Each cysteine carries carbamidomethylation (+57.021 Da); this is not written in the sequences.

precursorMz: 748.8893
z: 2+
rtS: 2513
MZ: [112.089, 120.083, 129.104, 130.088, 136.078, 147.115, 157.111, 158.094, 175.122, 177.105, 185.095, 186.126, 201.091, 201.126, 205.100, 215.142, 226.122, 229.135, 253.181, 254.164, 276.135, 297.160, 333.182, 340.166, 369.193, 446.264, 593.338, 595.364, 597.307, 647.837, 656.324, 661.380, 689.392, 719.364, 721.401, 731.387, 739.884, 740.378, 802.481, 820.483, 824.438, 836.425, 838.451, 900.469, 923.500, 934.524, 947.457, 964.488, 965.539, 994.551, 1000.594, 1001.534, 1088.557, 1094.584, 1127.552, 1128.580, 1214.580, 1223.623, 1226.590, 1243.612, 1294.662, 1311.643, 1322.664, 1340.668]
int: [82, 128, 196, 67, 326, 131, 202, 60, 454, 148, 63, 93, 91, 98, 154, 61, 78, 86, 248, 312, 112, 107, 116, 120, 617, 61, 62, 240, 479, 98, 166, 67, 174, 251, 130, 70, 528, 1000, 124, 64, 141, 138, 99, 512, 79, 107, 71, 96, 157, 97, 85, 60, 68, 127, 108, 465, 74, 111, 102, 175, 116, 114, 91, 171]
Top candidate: RPDLDAGIYSYAR - 0.99
Modified residues: none; Formula: C66H101N19O21; Monoisotopic mass: 1495.7419 Da; Explained intensity: 53%; Protein match: Arginine-ornithine antiporter (arcD, A0A7Z8G523); Protein positions: 71-83; Species: Carnobacterium divergens
Peak assignments: 175.122 y1, 900.469 y8, 1128.580 y10, 1243.612 y11, 1340.668 y12, 254.164 b2, 369.193 b3, 597.307 b5, 838.451 b8, 1088.557 b10, 1322.664 b12, 157.111 y1-H2O, 158.094 y1-NH3, 229.135 y2-NH3, 1226.590 y11-NH3, 739.884 parent-H2O++, 740.378 parent-NH3++, 112.089 imm R-NH3, 136.078 imm Y
Probable co-eluting peptide: GFAEEYLGEKVEK [z=2] - 147.115 y1, 205.100 b2, 689.392 y6, 802.481 y7, 965.539 y8, 1094.584 y9, 1294.662 y11

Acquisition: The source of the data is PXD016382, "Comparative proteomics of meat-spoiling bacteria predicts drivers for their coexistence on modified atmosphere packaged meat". For digestion, trypsin was used. Acquisition: HCD on Q Exactive HF-X.